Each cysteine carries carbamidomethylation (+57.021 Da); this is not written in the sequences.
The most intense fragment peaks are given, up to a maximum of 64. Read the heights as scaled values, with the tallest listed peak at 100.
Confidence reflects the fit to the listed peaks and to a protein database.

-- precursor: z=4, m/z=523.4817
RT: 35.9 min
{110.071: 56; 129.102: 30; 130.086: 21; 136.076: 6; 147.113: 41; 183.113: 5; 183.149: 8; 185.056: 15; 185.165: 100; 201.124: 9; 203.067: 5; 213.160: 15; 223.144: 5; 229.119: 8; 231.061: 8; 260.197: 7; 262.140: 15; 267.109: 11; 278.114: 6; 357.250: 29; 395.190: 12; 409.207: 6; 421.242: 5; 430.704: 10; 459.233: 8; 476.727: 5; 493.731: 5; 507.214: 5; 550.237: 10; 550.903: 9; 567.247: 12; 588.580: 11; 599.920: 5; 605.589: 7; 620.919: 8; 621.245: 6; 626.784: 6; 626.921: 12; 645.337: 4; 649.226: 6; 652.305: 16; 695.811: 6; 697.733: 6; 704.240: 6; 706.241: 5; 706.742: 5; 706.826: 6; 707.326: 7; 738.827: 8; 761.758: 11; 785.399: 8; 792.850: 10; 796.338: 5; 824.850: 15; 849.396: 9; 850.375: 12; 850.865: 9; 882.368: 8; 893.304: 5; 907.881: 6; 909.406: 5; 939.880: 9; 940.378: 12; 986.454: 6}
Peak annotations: 147.113 (y1), 260.197 (y2), 357.250 (y3), 645.337 (y5), 849.396 (y7), 986.454 (y8), 493.731 (y8^2), 626.784 (y10^2), 738.827 (y12^2), 796.338 (y13^2), 824.850 (y14^2), 550.237 (y14^3), 882.368 (y15^2), 588.580 (y15^3), 939.880 (y16^2), 626.921 (y16^3), 213.160 (b2), 129.102 (y1-H2O), 130.086 (y1-NH3), 785.399 (y7-CH4SO), 706.826 (y12-CH4SO^2), 792.850 (y14-CH4SO^2), 907.881 (y16-CH4SO^2), 185.165 (a2), 185.056 (int DS-H2O), 201.124 (int ID-CO), 203.067 (int DS), 229.119 (int ID), 231.061 (int DN[Deamidated]), 267.109 (int HE), 110.071 (imm H), 707.326 (y12-CH4SO^2 isotope), 940.378 (y16^2 isotope)
Suggested sequence: VIDN[Deamidated]GDSHHEHGM[Oxidation]CQPLK
Probability: 98%
Other contenders: none found
PTMs: deamidation on N4 and oxidation on M13 | Formula: C85H131N27O31S2 | Calculated mass: 2089.8946 Da | Error: +1.5 ppm | Intensity explained: 69% | Bond coverage: 12 of 17 | Organism: Dehalobacter restrictus | Order not shown by the fragments: V1-I2, S7-H8, H9-E10, G12-M13, C14-Q15

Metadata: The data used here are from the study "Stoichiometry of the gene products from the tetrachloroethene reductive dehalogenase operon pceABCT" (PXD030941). The sample originates from Dehalobacter restrictus. Protease used: trypsin. The spectra come from Orbitrap Exploris 480, and fragmentation was by HCD.